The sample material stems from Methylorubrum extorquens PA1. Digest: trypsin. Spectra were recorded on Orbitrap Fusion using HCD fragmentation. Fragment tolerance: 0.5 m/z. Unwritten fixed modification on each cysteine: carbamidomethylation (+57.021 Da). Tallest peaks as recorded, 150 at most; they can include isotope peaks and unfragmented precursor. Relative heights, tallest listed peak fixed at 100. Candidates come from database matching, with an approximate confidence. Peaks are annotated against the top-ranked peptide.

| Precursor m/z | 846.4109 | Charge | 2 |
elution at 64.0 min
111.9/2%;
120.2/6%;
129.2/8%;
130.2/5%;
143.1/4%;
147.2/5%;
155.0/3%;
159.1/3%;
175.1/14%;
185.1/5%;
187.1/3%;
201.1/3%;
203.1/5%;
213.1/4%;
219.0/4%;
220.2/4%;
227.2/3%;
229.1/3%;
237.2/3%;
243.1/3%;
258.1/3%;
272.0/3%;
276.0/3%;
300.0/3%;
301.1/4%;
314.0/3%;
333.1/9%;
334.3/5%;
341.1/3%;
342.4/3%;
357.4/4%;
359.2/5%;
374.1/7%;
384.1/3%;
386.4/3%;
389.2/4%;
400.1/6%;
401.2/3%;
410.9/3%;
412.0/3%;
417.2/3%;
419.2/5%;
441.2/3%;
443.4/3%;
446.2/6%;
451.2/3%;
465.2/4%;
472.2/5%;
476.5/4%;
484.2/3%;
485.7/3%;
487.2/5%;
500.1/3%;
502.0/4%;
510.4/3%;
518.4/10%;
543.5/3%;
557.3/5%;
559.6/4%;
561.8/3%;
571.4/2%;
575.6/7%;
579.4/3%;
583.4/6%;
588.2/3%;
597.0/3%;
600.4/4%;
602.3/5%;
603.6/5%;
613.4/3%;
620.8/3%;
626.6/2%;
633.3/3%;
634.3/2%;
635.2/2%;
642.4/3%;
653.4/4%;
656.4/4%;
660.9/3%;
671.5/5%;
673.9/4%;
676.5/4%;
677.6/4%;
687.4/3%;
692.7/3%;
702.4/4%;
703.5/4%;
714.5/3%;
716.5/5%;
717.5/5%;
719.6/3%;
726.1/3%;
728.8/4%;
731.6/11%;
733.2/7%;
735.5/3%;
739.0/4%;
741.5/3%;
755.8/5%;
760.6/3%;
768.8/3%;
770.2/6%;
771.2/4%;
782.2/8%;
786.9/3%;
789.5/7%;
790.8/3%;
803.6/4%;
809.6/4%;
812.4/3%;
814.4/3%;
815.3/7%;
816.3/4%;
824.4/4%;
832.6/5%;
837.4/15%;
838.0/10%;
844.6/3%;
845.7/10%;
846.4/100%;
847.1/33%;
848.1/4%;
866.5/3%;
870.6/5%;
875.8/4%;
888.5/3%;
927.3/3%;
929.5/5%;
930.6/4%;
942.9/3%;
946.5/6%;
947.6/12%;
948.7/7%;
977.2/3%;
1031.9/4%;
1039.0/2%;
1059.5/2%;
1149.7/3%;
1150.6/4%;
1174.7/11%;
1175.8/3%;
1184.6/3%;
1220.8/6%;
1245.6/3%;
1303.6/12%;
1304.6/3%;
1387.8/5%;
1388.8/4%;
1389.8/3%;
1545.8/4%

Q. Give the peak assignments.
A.
| m/z | ion |
|---|---|
| 147.2 | y1 |
| 389.2 | y3 |
| 518.4 | y4 |
| 633.3 | y5 |
| 1220.8 | y10 |
| 782.2 | y13^2+ |
| 201.1 | b2 |
| 357.4 | b3 |
| 472.2 | b4 |
| 716.5 | b6 |
| 946.5 | b8 |
| 1059.5 | b9 |
| 1174.7 | b10 |
| 1303.6 | b11 |
| 1545.8 | b13 |
| 129.2 | y1-H2O |
| 837.4 | precursor-H2O^2+ |
| 120.2 | imm. F |
| 1175.8 | b10 M+1 |
| 1304.6 | b11 M+1 |

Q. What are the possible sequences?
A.
1. EARDPFETLDEIEK: 0.99

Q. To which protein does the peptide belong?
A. Peptide chain release factor 3 (prfC, A0A1S1P0P6), residues 154 to 167.

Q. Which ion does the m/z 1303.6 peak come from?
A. m/z 1303.6 = b11; the first 11 residues (EARDPFETLDE), charge 1+.